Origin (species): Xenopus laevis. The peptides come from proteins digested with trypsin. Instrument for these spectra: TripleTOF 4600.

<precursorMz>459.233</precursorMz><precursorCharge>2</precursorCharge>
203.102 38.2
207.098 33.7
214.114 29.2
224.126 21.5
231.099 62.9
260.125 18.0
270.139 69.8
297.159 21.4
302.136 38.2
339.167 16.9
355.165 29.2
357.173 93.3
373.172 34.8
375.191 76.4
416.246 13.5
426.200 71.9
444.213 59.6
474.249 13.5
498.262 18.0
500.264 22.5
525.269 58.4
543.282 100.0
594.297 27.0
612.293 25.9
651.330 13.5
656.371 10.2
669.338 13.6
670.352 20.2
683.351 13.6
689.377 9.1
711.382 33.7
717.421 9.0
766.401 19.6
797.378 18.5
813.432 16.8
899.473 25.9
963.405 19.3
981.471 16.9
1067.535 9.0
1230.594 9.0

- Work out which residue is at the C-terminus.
  Serine, written S.

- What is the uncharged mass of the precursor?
  (m/z − 1.00728) × 2 = 916.451 Da.

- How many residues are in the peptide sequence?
  It has 10 residues.

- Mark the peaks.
  207.10 is y2+, 375.19 is y4+, 474.25 is y5+, 231.10 is b2+, 302.14 is b3+, 373.17 is b4+, 444.21 is b5+, 543.28 is b6+, 260.13 is y3-H2O+, 357.17 is y4-H2O+, 355.17 is b4-H2O+, 426.20 is b5-H2O+, 525.27 is b6-H2O+, 203.10 is a2+

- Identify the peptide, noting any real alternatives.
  {"TEAAAVPATS": "confident"}